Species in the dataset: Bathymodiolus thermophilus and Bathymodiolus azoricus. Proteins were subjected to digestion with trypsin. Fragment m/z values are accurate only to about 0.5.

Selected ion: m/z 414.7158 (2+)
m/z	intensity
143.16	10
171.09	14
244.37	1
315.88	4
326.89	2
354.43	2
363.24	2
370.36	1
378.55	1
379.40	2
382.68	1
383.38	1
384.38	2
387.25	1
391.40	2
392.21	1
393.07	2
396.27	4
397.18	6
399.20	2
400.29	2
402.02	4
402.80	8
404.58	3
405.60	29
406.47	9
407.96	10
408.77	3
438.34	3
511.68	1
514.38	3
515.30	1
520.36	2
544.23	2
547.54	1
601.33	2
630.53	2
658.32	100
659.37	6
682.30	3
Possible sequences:
  AVGYYQK (95%)
Modified residues: none; Elemental formula: C39H57N9O11; Theoretical neutral mass: 827.4178 Da; Precursor error: -0.9 ppm; Cleavages seen: 5 of 6; Precursor neutral mass: 827.417 Da; Order not fixed by the main ion series: Y5-Q6
Peaks accounted for:
a2+	143.16
b2+	171.09
y6++	379.40
p-H2O++	405.60
y3+	438.34
y4+	601.33
y5+	658.32
y5+ 13C	659.37
b6+	682.30